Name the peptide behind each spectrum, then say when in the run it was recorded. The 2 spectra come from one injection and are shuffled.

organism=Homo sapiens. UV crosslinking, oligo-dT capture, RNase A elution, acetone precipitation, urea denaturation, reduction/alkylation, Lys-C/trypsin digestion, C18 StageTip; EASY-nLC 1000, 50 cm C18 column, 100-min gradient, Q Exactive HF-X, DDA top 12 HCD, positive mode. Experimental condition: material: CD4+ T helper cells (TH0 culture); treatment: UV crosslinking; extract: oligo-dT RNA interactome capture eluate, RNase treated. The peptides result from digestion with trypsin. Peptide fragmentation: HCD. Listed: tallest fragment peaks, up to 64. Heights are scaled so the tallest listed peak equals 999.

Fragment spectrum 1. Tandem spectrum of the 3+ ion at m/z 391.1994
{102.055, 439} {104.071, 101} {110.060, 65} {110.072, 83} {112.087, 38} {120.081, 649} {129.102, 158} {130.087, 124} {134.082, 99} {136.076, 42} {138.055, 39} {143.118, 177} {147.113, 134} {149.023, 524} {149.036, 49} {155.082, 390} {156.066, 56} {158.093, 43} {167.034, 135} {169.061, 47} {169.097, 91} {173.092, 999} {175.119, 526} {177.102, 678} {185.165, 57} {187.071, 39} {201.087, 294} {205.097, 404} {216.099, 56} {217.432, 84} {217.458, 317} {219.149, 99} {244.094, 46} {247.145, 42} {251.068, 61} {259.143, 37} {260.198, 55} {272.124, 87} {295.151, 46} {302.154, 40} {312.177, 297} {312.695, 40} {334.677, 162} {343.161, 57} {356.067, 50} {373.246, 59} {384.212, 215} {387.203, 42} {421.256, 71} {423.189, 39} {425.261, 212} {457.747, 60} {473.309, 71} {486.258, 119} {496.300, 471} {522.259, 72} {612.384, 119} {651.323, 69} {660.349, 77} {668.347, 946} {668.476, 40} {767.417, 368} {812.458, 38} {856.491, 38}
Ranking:
- AEGFVD(+57.02)ALHR - 90%
Peak annotations:
173.092,a2
668.347,y5
177.102,int(GF-CO)
120.081,imm F
175.119,y1
496.300,y4
102.055,imm E
205.097,int(GF)
767.417,y6
312.177,y2
201.087,b2
384.212,y6 2+
425.261,y3
334.677,y5 2+
486.258,y8 2+
219.149,int(FV-CO)
272.124,int(VD(+57.02))
110.072,imm H
651.323,y5-NH3
457.747,y7 2+
343.161,int(VD(+57.02)A)
216.099,int(D(+57.02)A-CO)
169.061,int(EG-H2O)
295.151,y2-NH3
244.094,int(D(+57.02)A)
158.093,y1-NH3
247.145,int(FV)
187.071,int(EG)
112.087,imm R-NH3
RT (min): 59.8

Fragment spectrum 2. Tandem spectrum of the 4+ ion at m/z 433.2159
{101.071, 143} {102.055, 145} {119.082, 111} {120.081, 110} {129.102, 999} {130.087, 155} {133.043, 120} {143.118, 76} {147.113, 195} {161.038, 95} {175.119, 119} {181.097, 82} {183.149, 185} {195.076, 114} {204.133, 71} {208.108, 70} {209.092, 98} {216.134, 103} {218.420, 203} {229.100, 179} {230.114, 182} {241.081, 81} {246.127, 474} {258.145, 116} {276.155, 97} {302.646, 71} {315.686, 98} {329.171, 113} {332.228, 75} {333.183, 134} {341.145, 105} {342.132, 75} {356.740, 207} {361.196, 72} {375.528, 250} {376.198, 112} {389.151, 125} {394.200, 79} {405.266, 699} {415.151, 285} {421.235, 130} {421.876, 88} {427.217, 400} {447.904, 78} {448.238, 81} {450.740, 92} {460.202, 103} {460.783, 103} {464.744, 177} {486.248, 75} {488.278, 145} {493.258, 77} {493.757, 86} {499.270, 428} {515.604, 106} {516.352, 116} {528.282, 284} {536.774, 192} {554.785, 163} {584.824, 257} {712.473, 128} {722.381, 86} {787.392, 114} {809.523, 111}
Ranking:
- C(+57.02)IDSKEPIERPEEK - 99%
Peak annotations:
129.102,y1-H2O
246.127,a2
499.270,y8 2+
147.113,y1
554.785,y9-H2O 2+
130.087,y1-NH3
102.055,imm E
333.183,y8 3+
389.151,b3
133.043,a1
258.145,y2-H2O
787.392,y6
376.198,y9 3+
460.202,int(DSKE)
276.155,y2
450.740,y7 2+
722.381,int(PIERPE)
448.238,y11 3+ isotope
394.200,y6 2+
447.904,y11 3+
486.248,y12 3+
302.646,b5 2+
RT (min): 37.5